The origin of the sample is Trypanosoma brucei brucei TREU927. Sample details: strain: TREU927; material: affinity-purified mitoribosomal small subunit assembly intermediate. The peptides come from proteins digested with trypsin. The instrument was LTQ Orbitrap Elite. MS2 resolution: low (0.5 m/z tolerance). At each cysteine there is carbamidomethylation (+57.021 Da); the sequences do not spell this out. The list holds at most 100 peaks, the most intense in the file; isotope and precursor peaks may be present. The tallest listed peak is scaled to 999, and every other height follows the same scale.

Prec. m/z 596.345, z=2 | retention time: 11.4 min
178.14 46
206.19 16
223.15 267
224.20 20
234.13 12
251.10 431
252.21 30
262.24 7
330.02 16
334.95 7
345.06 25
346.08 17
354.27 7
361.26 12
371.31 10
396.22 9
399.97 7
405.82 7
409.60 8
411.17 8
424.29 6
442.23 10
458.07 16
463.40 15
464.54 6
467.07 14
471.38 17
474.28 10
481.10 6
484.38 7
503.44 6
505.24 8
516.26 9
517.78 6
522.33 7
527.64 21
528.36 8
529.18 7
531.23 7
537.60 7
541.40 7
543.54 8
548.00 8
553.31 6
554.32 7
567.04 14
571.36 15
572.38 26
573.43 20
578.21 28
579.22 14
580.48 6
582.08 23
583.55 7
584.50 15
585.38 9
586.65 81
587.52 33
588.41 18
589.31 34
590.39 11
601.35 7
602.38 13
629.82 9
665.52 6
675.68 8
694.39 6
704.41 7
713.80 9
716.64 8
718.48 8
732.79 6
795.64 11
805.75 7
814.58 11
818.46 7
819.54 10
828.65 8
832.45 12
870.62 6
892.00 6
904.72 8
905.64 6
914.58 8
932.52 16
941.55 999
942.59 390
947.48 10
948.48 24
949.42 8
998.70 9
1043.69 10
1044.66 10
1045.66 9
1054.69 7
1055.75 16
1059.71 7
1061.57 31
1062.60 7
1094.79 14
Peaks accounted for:
* 223.15 = a2
* 251.10 = b2
* 572.38 = b5-H2O
* 941.55 = y9
* 942.59 = y9 isotope
Sequence: HIPQNGAITIK 99%
Modified residues: none | Bonds covered: 1 of 10 | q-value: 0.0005 | From protein: Mitochondrial RNA binding complex 1 subunit (Tb03.30P12.500, Q57ZC9) | Position in protein: 77-87 | Protein's organism: Trypanosoma brucei | Neutral mass: 1190.675 Da